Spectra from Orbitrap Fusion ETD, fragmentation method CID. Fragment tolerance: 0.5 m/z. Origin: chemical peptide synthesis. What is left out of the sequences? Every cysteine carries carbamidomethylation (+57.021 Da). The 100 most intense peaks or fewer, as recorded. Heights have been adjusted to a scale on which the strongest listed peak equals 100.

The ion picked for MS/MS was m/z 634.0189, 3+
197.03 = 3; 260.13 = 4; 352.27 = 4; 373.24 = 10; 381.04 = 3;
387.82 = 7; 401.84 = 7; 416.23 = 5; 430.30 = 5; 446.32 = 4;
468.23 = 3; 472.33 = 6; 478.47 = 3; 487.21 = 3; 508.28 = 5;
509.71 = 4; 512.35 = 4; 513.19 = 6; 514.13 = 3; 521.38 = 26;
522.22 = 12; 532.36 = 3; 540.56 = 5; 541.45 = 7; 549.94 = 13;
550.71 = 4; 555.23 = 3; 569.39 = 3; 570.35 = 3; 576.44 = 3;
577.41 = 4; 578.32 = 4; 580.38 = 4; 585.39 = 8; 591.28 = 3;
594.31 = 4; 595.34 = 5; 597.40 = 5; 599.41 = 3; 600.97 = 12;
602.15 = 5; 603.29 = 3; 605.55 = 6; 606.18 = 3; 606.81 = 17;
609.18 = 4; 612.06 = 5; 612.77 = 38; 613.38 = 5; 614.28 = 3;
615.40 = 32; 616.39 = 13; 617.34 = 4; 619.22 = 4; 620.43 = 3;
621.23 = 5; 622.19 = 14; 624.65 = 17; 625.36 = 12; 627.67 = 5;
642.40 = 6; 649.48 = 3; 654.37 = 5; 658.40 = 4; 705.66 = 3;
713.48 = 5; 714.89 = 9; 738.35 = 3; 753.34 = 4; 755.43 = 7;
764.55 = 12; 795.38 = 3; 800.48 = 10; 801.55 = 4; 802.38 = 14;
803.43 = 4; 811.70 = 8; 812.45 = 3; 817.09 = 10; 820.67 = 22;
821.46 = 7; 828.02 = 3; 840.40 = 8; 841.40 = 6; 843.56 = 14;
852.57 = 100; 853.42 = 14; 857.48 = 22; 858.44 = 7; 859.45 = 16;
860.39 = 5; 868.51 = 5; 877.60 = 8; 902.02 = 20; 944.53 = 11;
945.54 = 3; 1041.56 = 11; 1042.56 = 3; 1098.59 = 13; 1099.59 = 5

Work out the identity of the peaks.
y2: 260.13
y3: 373.24
y4: 472.33
y5: 585.39
y6: 713.48
y7: 800.48
y8: 857.48
y9: 944.53
y10: 1041.56
y10++: 521.38
y11: 1098.59
y11++: 549.94
y15++: 817.09
y16++: 852.57
y17++: 902.02
b2: 197.03
b6: 642.40
b7: 802.38
b8: 859.45
b14++: 714.89
b15++: 764.55
b17++: 877.60
y16-H2O++: 843.56
b6-NH3: 625.36
y7 13C: 801.55
b7 13C: 803.43
y8 13C: 858.44
b8 13C: 860.39
y9 13C: 945.54
y10 13C: 1042.56
y11 13C: 1099.59

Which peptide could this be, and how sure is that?
1) PVAKM(ox)VCGPSGSQLVLLK 0.99